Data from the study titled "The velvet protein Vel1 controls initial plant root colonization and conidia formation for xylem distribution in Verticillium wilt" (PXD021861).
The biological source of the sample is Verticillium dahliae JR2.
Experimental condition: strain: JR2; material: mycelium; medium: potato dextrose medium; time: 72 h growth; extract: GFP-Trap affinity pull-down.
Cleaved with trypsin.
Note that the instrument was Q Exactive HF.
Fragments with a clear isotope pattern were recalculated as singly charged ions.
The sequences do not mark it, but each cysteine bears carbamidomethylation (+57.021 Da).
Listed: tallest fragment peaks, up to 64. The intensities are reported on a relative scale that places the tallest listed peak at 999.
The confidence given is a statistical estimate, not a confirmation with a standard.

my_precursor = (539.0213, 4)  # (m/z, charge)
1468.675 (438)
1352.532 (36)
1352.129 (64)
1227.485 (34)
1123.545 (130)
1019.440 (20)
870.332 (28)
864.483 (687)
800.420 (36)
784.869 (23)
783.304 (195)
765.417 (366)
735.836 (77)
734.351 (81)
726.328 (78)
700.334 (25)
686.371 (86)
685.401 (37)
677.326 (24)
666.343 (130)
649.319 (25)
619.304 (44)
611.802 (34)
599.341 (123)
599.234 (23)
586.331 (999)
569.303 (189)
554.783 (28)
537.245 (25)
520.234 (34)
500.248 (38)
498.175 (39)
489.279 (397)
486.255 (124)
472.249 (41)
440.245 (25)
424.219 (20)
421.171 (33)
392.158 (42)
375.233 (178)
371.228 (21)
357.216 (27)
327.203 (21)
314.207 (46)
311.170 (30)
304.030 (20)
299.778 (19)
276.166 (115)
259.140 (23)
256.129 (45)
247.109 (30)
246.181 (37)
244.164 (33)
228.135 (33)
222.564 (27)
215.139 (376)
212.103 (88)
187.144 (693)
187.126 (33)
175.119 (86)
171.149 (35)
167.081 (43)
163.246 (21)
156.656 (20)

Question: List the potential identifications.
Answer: KLEDLSPSTHNMDVPNVTR - high, 99%

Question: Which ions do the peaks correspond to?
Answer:
175.119,y1
276.166,y2
375.233,y3
489.279,y4
586.331,y5
685.401,y6
800.420,y7
734.351,y13++
371.228,b3
486.255,b4
599.341,b5
686.371,b6
554.783,b10++
611.802,b11++
677.326,b12++
1468.675,b13
259.140,y2-NH3
472.249,y4-NH3
569.303,y5-NH3
765.417,b7-H2O
726.328,b13-NH3++
212.103,internal PN
311.170,internal VPN
498.175,internal HNMD
537.245,internal PSTHN

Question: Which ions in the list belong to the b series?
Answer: b3, b4, b5, b6, b10, b11, b12 and b13.